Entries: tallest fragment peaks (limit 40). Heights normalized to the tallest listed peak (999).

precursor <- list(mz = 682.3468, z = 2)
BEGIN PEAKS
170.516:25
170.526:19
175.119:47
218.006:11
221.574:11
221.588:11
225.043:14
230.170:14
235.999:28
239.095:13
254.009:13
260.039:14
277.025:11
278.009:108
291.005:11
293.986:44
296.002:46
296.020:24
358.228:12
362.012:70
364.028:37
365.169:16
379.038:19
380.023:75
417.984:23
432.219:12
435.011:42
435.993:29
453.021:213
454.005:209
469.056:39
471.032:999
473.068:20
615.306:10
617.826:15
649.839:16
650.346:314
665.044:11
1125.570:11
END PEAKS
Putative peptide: [TMT6plex]-QQGM[Oxidation]LEAADR
ID confidence: good
Molecular formula: C52[13C]4H95N16[15N]O20S
Error: +1.9 ppm
Share of listed intensity explained: 15%
Backbone bonds with an ion: 3 of 9
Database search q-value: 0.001
Precursor neutral mass: 1362.679 Da
Stretches of unproven order: Q2-E6, A7-D9
Peak identities:
ion	m/z
y1	175.119
whole tag	230.170
b1	358.228
y4	432.219
p-CH4SO²⁺	650.346
b9-CH4SO	1125.570

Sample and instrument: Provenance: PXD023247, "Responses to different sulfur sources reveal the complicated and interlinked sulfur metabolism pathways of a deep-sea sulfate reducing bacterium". Species: Oceanidesulfovibrio marinus. Experimental condition: run type: fraction series; strain: CS1; material: cells. The digestion used trypsin. The instrument was Q Exactive Plus, and the fragmentation method was HCD.